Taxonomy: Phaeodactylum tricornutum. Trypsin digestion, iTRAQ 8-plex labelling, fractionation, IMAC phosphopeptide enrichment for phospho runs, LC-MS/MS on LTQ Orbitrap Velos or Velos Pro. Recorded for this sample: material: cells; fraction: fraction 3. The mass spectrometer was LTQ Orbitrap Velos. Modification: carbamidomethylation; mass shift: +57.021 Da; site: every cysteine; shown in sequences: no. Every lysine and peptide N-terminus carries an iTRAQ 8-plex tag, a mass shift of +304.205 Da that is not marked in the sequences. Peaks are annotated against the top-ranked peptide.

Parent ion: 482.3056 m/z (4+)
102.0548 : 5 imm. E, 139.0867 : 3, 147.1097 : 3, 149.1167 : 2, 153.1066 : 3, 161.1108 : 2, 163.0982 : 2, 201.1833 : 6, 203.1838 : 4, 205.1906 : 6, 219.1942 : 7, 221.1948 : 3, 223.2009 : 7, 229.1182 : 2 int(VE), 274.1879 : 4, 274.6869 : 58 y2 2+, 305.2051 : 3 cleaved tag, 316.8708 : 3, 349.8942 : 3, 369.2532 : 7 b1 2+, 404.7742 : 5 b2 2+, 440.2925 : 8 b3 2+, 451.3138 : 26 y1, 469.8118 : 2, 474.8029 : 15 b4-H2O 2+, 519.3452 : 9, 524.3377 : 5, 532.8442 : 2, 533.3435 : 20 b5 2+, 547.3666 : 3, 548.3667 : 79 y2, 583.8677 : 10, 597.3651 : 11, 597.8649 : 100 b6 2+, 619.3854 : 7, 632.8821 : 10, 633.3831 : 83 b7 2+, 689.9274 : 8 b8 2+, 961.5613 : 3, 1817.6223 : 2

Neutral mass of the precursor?
In daltons, 1925.193, from (m/z − 1.00728) × 4.

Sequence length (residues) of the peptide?
10 residues.

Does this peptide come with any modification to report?
The answer is no.

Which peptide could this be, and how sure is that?
KAASVEALPK (almost certain)

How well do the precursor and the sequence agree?
We calculate m/z 482.3092, so the error is -7.5 ppm.

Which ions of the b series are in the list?
b1, b2, b3, b5, b6, b7 and b8.